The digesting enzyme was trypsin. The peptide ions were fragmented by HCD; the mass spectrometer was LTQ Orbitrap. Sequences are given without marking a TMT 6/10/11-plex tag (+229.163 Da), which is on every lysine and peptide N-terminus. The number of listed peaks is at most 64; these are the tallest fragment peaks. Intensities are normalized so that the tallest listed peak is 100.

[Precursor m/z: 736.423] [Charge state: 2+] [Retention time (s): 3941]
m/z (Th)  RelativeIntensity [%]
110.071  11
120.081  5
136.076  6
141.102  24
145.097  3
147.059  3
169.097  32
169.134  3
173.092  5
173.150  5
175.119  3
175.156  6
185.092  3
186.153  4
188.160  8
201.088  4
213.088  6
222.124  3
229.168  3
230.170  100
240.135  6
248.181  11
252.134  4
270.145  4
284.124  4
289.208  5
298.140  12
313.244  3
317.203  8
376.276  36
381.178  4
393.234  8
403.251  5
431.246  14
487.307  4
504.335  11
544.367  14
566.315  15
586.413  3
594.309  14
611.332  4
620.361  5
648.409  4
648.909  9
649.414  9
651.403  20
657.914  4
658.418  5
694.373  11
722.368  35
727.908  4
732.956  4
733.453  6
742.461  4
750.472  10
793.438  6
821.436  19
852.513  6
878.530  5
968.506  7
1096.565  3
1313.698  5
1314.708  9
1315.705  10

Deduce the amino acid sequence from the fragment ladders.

The neutral mass calculated from the precursor m/z 736.423 and charge 2+ is 1470.831 Da.

y series read C-terminus first; origin at water plus a proton (19.018):
y1 376.276: +357.258 = K(+229.16)
y2 504.335: +128.059 = Q
y3 651.403: +147.068 = F
y4 750.472: +99.069 = V
y5 878.530: +128.058 = Q
From the last y ion to the whole peptide (MH+): 593.31 = an unread stretch

Here is the b series, read from the N-terminus and starting from a proton (1.007):
b1 317.203: +316.196 = S with the terminal +229.16
b2 431.246: +114.043 = N
b3 594.309: +163.063 = Y
b4 722.368: +128.059 = Q
b5 821.436: +99.068 = V
b6 968.506: +147.070 = F
b7 1096.565: +128.059 = Q
Step from the last b ion to MH+ less water: 357.26 = K(+229.16)

SNYQVFQK matches; calculated mass 1470.824 Da.

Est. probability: 0.99
Interpreted peaks: y_1 = 376.28, y_2 = 504.34, y_3 = 651.40, y_4 = 750.47, y_5 = 878.53, b_1 = 317.20, b_2 = 431.25, b_3 = 594.31, b_4 = 722.37, b_5 = 821.44, b_6 = 968.51, b_7 = 1096.57, y_2-NH3 = 487.31, a_1 = 289.21, a_2 = 403.25, a_3 = 566.32, a_4 = 694.37, a_5 = 793.44, precursor-NH3^2+ = 727.91, immonium F = 120.08, immonium Y = 136.08, tag ion = 230.17